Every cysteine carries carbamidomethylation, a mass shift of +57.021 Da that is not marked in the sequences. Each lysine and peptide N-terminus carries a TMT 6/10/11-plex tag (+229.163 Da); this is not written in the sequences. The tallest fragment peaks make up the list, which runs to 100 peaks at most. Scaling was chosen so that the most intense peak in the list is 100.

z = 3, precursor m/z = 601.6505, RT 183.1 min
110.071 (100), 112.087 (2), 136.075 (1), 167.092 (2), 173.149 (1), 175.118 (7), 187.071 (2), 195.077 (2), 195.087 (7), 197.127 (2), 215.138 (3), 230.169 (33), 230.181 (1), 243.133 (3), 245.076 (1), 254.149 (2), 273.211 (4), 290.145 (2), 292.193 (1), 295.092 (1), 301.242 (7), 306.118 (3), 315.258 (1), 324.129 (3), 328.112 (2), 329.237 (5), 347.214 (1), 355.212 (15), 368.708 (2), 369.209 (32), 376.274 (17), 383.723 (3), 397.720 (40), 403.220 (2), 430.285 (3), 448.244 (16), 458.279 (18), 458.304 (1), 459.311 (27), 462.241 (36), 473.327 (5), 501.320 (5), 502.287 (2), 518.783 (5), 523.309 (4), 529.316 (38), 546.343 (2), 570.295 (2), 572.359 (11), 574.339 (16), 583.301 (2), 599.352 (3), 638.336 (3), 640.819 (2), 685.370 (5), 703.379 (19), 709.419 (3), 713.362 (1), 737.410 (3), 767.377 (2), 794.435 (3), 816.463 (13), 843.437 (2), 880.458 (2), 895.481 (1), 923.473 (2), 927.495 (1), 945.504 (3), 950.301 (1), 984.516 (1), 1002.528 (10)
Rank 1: VEAAHGELEDM[+15.9949]K
Conf.: 99%
Also possible: none in contention
Modified residues: oxidation on M11; Elemental formula: C71[13C]8H129N17[15N]2O26S; Calculated monoisotopic mass: 1801.9286 Da; Mass error: +0.6 ppm; Backbone bonds with an ion: 10 of 11; Precursor neutral mass: 1801.930 Da
Peak assignments:
mz,ion
376.274,y1
523.309,y2
638.336,y3
767.377,y4
880.458,y5
329.237,b1
458.279,b2
529.316,b3
737.410,b5
369.209,b5^2+
794.435,b6
397.720,b6^2+
923.473,b7
462.241,b7^2+
518.783,b8^2+
583.301,b9^2+
640.819,b10^2+
459.311,y2-CH4SO
574.339,y3-CH4SO
703.379,y4-CH4SO
816.463,y5-CH4SO
945.504,y6-CH4SO
1002.528,y7-CH4SO
301.242,a1
430.285,a2
501.320,a3
709.419,a5
895.481,a7
167.092,int HG-CO
187.071,int GE
195.087,int HG
215.138,int EL-CO
243.133,int EL
245.076,int ED
306.118,int HGE-H2O
324.129,int HGE
110.071,Imm-H
230.169,whole tag

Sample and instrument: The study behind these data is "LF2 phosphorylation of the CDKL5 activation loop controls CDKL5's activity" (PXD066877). Source organism: Chlamydomonas reinhardtii. Flagella proteins separated by SDS-PAGE, in-gel trypsin digestion, TMT 6-plex labelling, high-pH reversed-phase fractionation (8 fractions) or Fe-NTA phosphopeptide enrichment; nanoLC C18 on Q Exactive Plus or Orbitrap Fusion. Proteolysis: trypsin. How were the ions fragmented? By HCD.